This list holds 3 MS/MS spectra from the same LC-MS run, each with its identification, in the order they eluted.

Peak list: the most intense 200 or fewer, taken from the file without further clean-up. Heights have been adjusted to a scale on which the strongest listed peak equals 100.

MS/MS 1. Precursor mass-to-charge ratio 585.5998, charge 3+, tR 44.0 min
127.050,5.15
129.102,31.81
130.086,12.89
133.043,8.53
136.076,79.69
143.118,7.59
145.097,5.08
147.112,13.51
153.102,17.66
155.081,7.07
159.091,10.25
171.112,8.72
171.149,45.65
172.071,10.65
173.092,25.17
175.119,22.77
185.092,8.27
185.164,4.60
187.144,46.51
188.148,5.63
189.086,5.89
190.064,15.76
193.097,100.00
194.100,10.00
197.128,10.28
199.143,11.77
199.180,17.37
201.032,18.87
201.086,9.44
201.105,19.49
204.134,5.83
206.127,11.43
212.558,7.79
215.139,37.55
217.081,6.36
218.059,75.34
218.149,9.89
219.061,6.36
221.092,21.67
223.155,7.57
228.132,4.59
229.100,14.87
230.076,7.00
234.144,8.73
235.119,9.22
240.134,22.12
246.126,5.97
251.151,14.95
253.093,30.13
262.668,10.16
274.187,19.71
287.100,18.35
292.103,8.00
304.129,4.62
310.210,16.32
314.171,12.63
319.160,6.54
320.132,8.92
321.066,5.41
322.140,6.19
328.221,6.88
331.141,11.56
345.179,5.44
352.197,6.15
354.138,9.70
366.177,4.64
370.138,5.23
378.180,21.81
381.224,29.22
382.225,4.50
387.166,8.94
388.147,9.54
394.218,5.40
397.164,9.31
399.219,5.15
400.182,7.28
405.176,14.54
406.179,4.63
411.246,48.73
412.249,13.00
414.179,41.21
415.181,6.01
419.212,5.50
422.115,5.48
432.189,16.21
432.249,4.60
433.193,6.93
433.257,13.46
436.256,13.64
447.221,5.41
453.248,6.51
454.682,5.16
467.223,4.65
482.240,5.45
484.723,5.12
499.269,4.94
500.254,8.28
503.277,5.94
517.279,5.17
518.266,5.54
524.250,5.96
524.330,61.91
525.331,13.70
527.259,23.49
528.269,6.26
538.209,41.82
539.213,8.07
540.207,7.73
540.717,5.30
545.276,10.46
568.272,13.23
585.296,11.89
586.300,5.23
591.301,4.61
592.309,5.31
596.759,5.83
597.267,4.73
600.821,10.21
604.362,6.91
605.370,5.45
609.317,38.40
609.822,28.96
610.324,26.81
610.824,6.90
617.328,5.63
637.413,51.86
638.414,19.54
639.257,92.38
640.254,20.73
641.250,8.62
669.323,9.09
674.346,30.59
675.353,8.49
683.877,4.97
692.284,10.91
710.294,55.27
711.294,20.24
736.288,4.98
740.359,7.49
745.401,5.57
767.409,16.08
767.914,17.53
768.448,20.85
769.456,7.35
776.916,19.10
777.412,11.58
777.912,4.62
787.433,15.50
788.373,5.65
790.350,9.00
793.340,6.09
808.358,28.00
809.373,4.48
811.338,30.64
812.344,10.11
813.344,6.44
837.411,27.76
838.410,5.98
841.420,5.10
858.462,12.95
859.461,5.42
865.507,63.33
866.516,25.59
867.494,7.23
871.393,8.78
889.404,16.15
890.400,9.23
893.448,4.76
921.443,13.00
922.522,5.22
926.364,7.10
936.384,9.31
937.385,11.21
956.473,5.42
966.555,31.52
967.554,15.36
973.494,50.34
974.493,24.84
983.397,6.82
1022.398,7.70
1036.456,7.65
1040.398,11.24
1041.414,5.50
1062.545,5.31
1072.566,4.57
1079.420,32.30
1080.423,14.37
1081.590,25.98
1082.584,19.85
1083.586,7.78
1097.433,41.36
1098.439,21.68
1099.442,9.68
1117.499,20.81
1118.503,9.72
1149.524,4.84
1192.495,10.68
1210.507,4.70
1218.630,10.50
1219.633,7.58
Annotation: 147.112 (y1), 218.149 (y2), 378.180 (y3), 538.209 (y4), 639.257 (y5), 320.132 (y5²⁺), 710.294 (y6), 811.338 (y7), 926.364 (y8), 983.397 (y9), 1097.433 (y11), 1210.507 (y12), 218.059 (b2), 331.141 (b3), 432.189 (b4), 545.276 (b5), 129.102 (y1-H2O), 130.086 (y1-NH3), 692.284 (y6-H2O), 454.682 (y8-H2O²⁺), 1022.398 (y10-H2O), 1079.420 (y11-H2O), 1192.495 (y12-H2O), 596.759 (y12-H2O²⁺), 414.179 (b4-H2O), 527.259 (b5-H2O), 190.064 (a2), 517.279 (a5), 172.071 (internal-GGG), 228.132 (internal-IGG), 230.076 (internal-GGD), 287.100 (internal-GGGD), 310.210 (internal-ITI-H2O), 328.221 (internal-ITI), 422.115 (internal-TC[+57.0215]C[+57.0215]), 133.043 (immonium C(cam)), 219.061 (b2 M+1), 415.181 (b4-H2O M+1), 433.193 (b4 M+1), 539.213 (y4 M+1), 711.294 (y6 M+1), 812.344 (y7 M+1), 813.344 (y7 M+2), 1080.423 (y11-H2O M+1), 1098.439 (y11 M+1), 1099.442 (y11 M+2)
Best candidate: GC[+57.0215]ITIIGGGDTATC[+57.0215]C[+57.0215]AK, 99%
Mass error: -1.2 ppm
Bonds covered: 14 of 16
Observed mass: 1753.778 Da
Probably mixed in: GYTTIHDTPMLLHVR (3+), giving 175.119 (y1), 221.092 (b2), 274.187 (y2), 322.140 (b3), 411.246 (y3), 524.330 (y4), 637.413 (y5), 768.448 (y6), 865.507 (y7), 889.404 (b8), 966.555 (y8), 1117.499 (b10), 1218.630 (y10)

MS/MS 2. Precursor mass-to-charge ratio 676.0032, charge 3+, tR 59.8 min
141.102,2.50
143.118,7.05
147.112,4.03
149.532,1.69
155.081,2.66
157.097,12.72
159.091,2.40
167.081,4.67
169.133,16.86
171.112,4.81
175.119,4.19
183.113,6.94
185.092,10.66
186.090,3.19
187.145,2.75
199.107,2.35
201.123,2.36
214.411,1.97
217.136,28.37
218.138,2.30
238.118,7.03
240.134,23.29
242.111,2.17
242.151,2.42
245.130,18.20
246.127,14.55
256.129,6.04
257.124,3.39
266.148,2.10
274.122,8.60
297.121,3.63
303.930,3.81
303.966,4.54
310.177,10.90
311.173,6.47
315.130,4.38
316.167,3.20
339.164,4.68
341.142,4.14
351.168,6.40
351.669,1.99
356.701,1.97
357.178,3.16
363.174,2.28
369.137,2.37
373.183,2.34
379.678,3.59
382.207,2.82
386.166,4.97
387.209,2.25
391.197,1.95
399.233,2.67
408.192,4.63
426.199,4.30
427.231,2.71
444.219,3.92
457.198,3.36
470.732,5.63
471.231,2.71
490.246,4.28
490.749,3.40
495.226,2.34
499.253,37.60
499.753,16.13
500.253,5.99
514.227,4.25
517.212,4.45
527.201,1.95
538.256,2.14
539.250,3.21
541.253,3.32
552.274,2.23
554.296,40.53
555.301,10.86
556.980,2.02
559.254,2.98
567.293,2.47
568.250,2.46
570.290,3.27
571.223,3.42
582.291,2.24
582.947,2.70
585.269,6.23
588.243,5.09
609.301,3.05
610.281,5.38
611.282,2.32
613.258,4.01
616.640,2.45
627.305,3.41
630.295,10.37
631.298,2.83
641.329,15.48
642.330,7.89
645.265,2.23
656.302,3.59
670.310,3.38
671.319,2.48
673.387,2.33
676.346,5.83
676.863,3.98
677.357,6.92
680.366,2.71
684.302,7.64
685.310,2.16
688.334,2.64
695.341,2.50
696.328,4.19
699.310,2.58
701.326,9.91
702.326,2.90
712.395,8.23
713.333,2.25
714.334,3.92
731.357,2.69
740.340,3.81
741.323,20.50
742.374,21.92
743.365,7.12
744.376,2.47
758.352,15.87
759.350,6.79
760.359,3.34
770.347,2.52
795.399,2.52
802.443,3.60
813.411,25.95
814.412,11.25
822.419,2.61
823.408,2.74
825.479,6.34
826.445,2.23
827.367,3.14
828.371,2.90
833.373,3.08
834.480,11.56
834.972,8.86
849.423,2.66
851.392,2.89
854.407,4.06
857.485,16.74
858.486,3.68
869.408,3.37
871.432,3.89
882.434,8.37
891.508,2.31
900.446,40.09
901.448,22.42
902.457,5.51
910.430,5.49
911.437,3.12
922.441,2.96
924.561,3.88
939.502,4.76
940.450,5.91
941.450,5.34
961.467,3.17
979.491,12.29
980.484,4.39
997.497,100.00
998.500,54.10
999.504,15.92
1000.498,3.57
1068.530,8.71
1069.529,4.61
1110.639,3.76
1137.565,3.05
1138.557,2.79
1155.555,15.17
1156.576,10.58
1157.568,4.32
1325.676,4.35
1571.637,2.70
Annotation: 147.112 (y1), 310.177 (y2), 554.296 (y4), 641.329 (y5), 742.374 (y6), 813.411 (y7), 900.446 (y8), 997.497 (y9), 499.253 (y9²⁺), 1068.530 (y10), 1155.555 (y11), 1325.676 (y13), 245.130 (b2), 316.167 (b3), 559.254 (b5), 630.295 (b6), 701.326 (b7), 758.352 (b8), 871.432 (b9), 363.174 (y6-NH3²⁺), 795.399 (y7-H2O), 882.434 (y8-H2O), 979.491 (y9-H2O), 490.246 (y9-H2O²⁺), 1137.565 (y11-H2O), 613.258 (b6-NH3), 684.302 (b7-NH3), 740.340 (b8-H2O), 741.323 (b8-NH3), 854.407 (b9-NH3), 940.450 (b10-H2O), 217.136 (a2), 143.118 (internal-GI-CO), 157.097 (internal-PS-CO), 167.081 (internal-PS-H2O), 171.112 (internal-GI), 183.113 (internal-IS-H2O), 185.092 (internal-PS), 201.123 (internal-IS), 238.118 (internal-SAP-H2O), 242.151 (internal-AGI), 256.129 (internal-SAP), 257.124 (internal-NAA), 297.121 (internal-AEN-H2O), 315.130 (internal-AEN), 357.178 (internal-PSAT), 386.166 (internal-AENA), 408.192 (internal-PFY), 495.226 (internal-SPFY), 218.138 (a2 M+1), 490.749 (y9-H2O²⁺ M+1), 499.753 (y9²⁺ M+1), 500.253 (y9²⁺ M+2), 555.301 (y4 M+1), 631.298 (b6 M+1), 642.330 (y5 M+1), 685.310 (b7-NH3 M+1), 702.326 (b7 M+1), 759.350 (b8 M+1), 760.359 (b8 M+2), 814.412 (y7 M+1), 901.448 (y8 M+1), 902.457 (y8 M+2), 941.450 (b10-H2O M+1), 998.500 (y9 M+1), 999.504 (y9 M+2), 1069.529 (y10 M+1)
Best candidate: IMAENAAGISAPSATSPFYK, 99%
Mass error: +0.0 ppm
Bonds covered: 16 of 19
Observed mass: 2024.988 Da

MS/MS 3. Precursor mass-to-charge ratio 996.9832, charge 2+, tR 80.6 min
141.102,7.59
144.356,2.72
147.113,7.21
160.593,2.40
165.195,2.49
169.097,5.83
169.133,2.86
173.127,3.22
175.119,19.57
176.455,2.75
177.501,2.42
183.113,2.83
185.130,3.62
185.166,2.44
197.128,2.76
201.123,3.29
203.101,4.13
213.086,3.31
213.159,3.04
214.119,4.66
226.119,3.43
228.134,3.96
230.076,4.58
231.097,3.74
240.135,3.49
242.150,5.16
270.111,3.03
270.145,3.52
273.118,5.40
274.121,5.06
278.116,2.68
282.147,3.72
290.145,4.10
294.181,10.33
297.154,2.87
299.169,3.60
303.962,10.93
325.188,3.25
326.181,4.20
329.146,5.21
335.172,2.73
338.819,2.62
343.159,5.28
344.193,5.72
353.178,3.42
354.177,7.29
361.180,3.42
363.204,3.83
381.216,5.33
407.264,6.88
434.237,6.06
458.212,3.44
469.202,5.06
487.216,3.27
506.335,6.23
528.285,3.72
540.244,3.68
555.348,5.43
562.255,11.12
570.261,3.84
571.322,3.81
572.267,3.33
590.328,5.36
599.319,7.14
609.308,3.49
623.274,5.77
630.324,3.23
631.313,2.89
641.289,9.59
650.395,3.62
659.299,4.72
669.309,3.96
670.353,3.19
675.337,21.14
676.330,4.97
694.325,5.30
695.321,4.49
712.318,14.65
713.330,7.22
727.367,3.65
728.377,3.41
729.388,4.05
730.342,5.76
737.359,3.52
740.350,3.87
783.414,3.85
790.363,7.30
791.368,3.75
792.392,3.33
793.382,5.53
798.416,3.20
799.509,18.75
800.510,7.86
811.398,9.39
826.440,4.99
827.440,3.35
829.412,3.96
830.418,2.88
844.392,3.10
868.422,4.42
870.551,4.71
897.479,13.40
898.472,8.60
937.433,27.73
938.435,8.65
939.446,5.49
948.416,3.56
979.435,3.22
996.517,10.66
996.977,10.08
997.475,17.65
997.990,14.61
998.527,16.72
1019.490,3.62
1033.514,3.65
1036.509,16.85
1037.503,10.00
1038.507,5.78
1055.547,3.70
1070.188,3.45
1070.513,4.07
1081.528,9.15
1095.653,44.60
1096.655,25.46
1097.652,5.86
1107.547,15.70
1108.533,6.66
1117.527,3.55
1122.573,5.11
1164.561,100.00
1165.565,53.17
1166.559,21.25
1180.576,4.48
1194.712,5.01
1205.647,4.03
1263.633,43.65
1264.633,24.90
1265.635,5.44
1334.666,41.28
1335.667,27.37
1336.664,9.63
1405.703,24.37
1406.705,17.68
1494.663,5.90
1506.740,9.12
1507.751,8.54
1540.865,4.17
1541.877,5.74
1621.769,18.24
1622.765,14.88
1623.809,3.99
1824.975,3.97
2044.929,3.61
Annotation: 175.119 (y1), 290.145 (y2), 361.180 (y3), 562.255 (y5), 675.337 (y6), 790.363 (y7), 937.433 (y8), 1036.509 (y9), 1107.547 (y10), 1164.561 (y11), 1263.633 (y12), 1334.666 (y13), 1405.703 (y14), 1506.740 (y15), 1621.769 (y16), 811.398 (y16²⁺), 273.118 (b4), 487.216 (b6), 659.299 (b8), 730.342 (b9), 829.412 (b10), 1019.490 (y9-NH3), 354.177 (b5-H2O), 469.202 (b6-H2O), 570.261 (b7-H2O), 641.289 (b8-H2O), 712.318 (b9-H2O), 868.422 (b11-H2O), 996.977 (prec²⁺), 173.127 (internal-IS-CO), 183.113 (internal-IS-H2O), 201.123 (internal-IS), 214.119 (internal-GGV), 228.134 (internal-AVG), 242.150 (internal-AAV), 299.169 (internal-AAVG), 329.146 (internal-GGVD), 791.368 (y7 M+1), 830.418 (b10 M+1), 938.435 (y8 M+1), 939.446 (y8 M+2), 997.475 (prec²⁺ M+1), 1165.565 (y11 M+1), 1166.559 (y11 M+2), 1264.633 (y12 M+1), 1265.635 (y12 M+2), 1335.667 (y13 M+1), 1336.664 (y13 M+2), 1406.705 (y14 M+1), 1507.751 (y15 M+1), 1622.765 (y16 M+1)
Best candidate: GTGGVDTAAVGAVFDISNADR, 99%
Mass error: -1.5 ppm
Bonds covered: 16 of 20
Observed mass: 1991.952 Da
Probably mixed in: APPSVFAQVPQAPPVLVFK (2+), giving 147.113 (y1), 169.097 (b2), 294.181 (y2), 353.178 (b4), 506.335 (y4), 599.319 (b6), 670.353 (b7), 798.416 (b8), 799.509 (y7), 897.479 (b9), 1095.653 (y10)

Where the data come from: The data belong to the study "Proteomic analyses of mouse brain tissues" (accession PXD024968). In terms of species, the sample is from Mus musculus. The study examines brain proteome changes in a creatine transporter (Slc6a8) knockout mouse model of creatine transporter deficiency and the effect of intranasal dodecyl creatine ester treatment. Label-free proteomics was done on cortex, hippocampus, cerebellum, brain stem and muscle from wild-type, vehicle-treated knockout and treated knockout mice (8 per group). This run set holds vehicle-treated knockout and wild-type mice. Tissue proteins run briefly into an SDS-PAGE gel, single band excised, trypsin digested; label-free shotgun LC-MS/MS on a Q Exactive HF; Mascot search against mouse SwissProt. Protein digestion was performed with trypsin. Fragment spectra were generated by HCD and measured on Q Exactive HF.